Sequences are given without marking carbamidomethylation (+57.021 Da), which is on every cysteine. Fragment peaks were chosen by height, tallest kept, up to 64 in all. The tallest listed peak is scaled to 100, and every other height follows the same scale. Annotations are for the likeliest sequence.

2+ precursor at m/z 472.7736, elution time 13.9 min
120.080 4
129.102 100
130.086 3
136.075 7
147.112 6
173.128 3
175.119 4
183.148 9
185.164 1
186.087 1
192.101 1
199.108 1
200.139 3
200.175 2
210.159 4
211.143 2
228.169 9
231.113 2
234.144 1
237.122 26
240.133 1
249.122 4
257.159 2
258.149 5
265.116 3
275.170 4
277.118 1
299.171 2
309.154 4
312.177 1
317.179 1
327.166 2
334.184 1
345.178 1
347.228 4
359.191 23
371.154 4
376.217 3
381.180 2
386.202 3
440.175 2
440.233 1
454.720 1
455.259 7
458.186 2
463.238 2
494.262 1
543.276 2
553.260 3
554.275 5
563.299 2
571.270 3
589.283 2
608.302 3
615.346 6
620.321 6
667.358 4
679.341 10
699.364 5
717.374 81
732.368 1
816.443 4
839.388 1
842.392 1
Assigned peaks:
ion	m/z
y1 +K	147.112
y3 +SL	347.228
y5 +TD	563.299
y6 +G	620.321
y7 +P	717.374
y7²⁺	359.191
y8 +V	816.443
b2 +KV	228.169
y1-H2O	129.102
y1-NH3	130.086
y7-H2O	699.364
b2-H2O	210.159
b2-NH3	211.143
a2	200.175
internal PGTD	371.154
internal PGTDS	458.186
internal PGTDSL	571.270
Interpretation: KVPGTDSLK, probability 0.99
Modifications: none; Molecular formula: C41H73N11O14; Calculated monoisotopic mass: 943.5338 Da; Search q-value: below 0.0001; Protein match: histone acetyltransferase (pcaf-1, Q9N3S7); Position in protein: 627-635; Species: Caenorhabditis elegans

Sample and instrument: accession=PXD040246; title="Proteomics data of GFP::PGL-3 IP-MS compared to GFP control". The sample analysed here came from Caenorhabditis elegans. Sample conditions: material: embryos; treatment: heat stress (26 °C); extract: GFP-Trap immunoprecipitation. Enzymatic digestion was performed using trypsin. Instrument: Orbitrap Exploris 480; fragmentation: HCD.